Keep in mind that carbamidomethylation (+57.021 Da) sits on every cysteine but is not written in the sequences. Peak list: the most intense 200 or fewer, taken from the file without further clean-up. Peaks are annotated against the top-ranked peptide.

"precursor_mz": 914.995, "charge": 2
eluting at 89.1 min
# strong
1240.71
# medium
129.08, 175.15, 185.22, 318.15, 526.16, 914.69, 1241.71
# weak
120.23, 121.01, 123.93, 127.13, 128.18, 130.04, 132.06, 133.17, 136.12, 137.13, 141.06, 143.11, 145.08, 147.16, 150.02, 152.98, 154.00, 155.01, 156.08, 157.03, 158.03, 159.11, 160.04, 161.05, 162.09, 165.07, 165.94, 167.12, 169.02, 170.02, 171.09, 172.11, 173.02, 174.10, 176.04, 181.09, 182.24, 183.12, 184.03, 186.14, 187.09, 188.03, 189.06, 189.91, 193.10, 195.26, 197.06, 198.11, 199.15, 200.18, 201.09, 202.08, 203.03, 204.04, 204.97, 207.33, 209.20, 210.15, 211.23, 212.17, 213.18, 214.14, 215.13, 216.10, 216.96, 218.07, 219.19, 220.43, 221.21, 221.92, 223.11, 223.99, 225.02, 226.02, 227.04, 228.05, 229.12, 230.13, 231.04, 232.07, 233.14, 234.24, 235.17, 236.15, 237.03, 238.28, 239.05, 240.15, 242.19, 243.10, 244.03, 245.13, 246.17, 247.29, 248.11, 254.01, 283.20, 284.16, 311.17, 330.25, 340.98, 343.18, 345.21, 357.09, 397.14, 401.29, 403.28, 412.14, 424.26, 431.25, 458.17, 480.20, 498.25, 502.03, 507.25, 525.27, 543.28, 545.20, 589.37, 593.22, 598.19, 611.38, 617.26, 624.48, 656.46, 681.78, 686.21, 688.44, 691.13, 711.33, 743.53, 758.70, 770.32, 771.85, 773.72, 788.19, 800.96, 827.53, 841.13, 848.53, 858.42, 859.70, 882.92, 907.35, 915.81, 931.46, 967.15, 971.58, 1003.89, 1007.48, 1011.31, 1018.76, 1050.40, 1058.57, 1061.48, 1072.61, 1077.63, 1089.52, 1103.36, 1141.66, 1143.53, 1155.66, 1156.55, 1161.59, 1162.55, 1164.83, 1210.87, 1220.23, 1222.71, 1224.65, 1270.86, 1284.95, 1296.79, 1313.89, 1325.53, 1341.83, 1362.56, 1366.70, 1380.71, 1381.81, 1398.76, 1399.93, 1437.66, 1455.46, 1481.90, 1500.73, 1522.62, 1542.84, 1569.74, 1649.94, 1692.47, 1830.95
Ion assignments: a2 143.11; b2 171.09; y1 175.15; b3 318.15; y3 345.21; a4 403.28; b4 431.25; y5 545.20; b6 589.37; y7 743.53; b9 or y8 858.42; y9 or b10 971.58; a11 1058.57; y10 1072.61; y12-H2O 1222.71; y12 1240.71; y12 M+1 1241.71; y13 1341.83; y14-H2O 1380.71; y14 1398.76; y14 M+1 1399.93
Proposed sequence: IGM[+15.9949]LGTPATIDVVAEGLR
Chance of being right: 0.99
PTMs: oxidation on M3
Elemental formula: C79H137N21O26S
Backbone bonds with an ion: 10 of 17
Protein: pyridoxal kinase (MSMEG_0464, A0QPP0)
Position in protein: 79-96
Observed mass: 1827.975 Da

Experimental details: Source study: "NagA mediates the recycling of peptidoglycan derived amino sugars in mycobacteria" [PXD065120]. Species: Mycolicibacterium smegmatis. Recorded for this sample: material: whole cells; medium: Middlebrook 7H9; time: mid-exponential phase (OD600 0.8); genotype: nagA deletion mutant. Digestion: trypsin. Mass spectrometer: Orbitrap Fusion. The fragment scans are low resolution (about ±0.5 m/z).